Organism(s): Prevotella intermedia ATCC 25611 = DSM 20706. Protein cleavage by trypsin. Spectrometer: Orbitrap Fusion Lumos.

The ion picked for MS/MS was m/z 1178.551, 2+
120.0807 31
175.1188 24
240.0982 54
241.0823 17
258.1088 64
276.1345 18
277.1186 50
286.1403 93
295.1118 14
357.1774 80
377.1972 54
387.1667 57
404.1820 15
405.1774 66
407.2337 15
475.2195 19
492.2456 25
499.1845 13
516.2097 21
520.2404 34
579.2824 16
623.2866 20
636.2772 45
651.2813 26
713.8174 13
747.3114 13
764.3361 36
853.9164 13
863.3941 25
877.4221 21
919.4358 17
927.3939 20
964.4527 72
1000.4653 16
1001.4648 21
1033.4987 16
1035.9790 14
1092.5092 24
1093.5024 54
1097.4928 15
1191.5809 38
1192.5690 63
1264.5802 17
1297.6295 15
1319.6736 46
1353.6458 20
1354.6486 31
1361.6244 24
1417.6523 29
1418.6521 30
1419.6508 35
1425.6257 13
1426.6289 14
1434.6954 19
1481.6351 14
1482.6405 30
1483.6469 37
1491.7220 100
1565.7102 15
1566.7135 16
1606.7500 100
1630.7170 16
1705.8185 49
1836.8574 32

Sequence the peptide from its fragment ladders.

The precursor, m/z 1178.551 with charge state 2+, has neutral mass 2355.087 Da.

Stepping through the y ions from the C-terminus, beginning from water plus a proton (19.018):
y1 175.1188: +156.1010 = R
y3 377.1972: +202.0784 = a gap that may be A + M, or D + S, or T + T (this step gives no order)
y 636.2772: +259.0800 = a gap that may be C(+57.02) + V, or M + Q (this step gives no order)
y 764.3361: +128.0589 = Q
y 877.4221: +113.0860 = L/I
y 964.4527: +87.0306 = S
y 1092.5092: +128.0565 = Q
y 1191.5809: +99.0717 = V
y 1319.6736: +128.0927 = K
y 1434.6954: +115.0218 = perhaps D
y 1491.7220: +57.0266 = G
y 1606.7500: +115.0280 = D
y 1705.8185: +99.0685 = V
y 1836.8574: +131.0389 = M
Final y -> MH+: 519.24 = residues not identified by this step

Beginning at a proton (1.007), read the b ions from the N-terminus:
b 286.1403: +285.1330 = a gap that may be E + R, or V + W (this step gives no order)
b 357.1774: +71.0371 = A
b 520.2404: +163.0630 = Y
b 651.2813: +131.0409 = M
b 1264.5802: +613.2989 = residues not identified by this step

What the steps support is <285.1330>AYMVDG<115.0218>KVQSLQ<259.0800><202.0784>R; they leave the rest open. Leu and Ile weigh the same, so both are written L.

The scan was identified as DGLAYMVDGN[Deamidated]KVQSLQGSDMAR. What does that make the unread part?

DGL weighs 285.132, for the gap of 285.1330.
N[Deamidated] weighs 115.027, for the gap of 115.0218.
GSD weighs 259.080, for the gap of 259.0800.
MA weighs 202.078, for the gap of 202.0784.
Calculated mass 2355.083 Da; observed 2355.087 Da.

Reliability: 98%
Ions assigned: 175.1188 [y1]; 286.1403 [b3]; 295.1118 [internal YM]; 357.1774 [b4]; 377.1972 [y3]; 492.2456 [a5]; 520.2404 [b5]; 623.2866 [a6]; 636.2772 [y6]; 651.2813 [b6]; 747.3114 [y7-NH3]; 764.3361 [y7]; 877.4221 [y8]; 964.4527 [y9]; 1000.4653 [y18^2]; 1035.9790 [y19^2]; 1092.5092 [y10]; 1191.5809 [y11]; 1264.5802 [b12]; 1319.6736 [y12]; 1434.6954 [y13]; 1491.7220 [y14]; 1606.7500 [y15]; 1705.8185 [y16]; 1836.8574 [y17]